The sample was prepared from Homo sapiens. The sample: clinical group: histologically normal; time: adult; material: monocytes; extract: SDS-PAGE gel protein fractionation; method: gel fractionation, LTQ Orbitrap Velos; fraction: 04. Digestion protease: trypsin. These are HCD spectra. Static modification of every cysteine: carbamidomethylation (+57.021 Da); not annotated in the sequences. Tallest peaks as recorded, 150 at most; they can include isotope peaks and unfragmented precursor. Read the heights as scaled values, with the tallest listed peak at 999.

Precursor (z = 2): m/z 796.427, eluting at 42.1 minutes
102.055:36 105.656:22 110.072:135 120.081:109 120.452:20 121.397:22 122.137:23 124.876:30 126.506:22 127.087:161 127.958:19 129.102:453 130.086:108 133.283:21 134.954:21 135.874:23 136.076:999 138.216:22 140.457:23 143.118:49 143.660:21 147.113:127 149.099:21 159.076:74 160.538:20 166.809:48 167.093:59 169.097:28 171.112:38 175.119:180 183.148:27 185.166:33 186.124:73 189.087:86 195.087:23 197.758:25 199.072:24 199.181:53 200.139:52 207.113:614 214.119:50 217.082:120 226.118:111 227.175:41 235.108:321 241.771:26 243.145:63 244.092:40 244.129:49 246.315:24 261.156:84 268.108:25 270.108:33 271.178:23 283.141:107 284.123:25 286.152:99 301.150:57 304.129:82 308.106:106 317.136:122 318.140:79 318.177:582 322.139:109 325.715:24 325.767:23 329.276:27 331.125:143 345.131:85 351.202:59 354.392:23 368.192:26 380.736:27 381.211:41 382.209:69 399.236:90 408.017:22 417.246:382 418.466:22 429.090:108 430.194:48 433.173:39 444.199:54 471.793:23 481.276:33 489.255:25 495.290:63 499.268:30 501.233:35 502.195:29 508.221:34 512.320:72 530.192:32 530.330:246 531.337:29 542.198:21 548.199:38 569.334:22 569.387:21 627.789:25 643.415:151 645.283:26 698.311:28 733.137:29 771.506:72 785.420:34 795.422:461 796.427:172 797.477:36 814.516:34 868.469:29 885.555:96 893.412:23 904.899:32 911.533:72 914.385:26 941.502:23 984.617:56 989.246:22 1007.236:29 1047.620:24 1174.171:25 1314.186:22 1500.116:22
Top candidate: YASENVNK[+43.0058]LLVGNK (85%) or [+43.0058]-YASENVNKLLVGNK (10%)
Mods: carbamylation on K8 | Calculated mass: 1590.8366 Da | Explained intensity: 59% | Bonds covered: 9 of 13
Assigned peaks for the first candidate: 136.076 Imm-Y, 207.113 a2+, 318.177 y3+, 129.102 y1-H2O+, 417.246 y4+, 235.108 b2+, 530.330 y5+, 796.427 precursor++, 643.415 y6+, 331.125 int SEN, 147.113 y1+, 217.082 int SE, 322.139 b3+, 130.086 y1-NH3+, 286.152 int NK[+43.0058], 399.236 y4-H2O+, 189.087 int SE-CO, 261.156 y2+, 304.129 b3-H2O+, 159.076 int AS, 186.124 int NV-CO, 911.533 y8-NH3+, 512.320 int NK[+43.0058]LL, 243.145 y2-H2O+, 301.150 y3-NH3+, 199.181 int LL-CO, 214.119 int NV, 244.129 y2-NH3+, 430.194 int SENV, 227.175 int LL, 244.092 int EN, 433.173 b4-H2O+, 548.199 b5-NH3+, 102.055 Imm-E, 814.516 y7+, 531.337 y5+ 13C, 199.072 int SE-H2O